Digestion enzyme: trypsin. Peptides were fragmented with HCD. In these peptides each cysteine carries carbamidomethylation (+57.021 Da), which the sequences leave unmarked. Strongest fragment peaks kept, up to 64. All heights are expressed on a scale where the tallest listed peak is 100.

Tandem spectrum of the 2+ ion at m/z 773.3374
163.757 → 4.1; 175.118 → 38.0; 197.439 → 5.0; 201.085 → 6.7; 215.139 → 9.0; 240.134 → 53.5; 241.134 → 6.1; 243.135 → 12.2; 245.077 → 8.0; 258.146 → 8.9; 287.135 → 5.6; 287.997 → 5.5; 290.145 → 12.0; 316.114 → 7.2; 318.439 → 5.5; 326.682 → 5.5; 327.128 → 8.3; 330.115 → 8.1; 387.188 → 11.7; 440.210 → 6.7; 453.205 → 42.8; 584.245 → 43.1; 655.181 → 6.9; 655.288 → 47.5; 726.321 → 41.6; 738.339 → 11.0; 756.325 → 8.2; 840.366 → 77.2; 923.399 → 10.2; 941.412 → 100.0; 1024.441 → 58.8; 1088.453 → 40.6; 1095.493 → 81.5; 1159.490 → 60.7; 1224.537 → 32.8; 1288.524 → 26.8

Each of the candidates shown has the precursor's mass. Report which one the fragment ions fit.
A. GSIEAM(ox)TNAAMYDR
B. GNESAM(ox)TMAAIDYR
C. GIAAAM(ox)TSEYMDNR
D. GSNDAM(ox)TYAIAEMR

A, GSIEAM(ox)TNAAMYDR.

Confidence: very high, 99%
Annotated peaks: 175.118 -> y1 | 201.085 -> EA internal | 215.139 -> IE-CO internal | 240.134 -> b3-H2O | 243.135 -> IE internal | 258.146 -> b3 | 287.135 -> TNA internal | 290.145 -> y2 | 387.188 -> b4 | 440.210 -> b5-H2O | 453.205 -> y3 | 584.245 -> y4 | 655.288 -> y5 | 726.321 -> y6 | 840.366 -> y7 | 923.399 -> y8-H2O | 941.412 -> y8 | 1088.453 -> y9 | 1095.493 -> y10-CH4SO | 1159.490 -> y10 | 1288.524 -> y11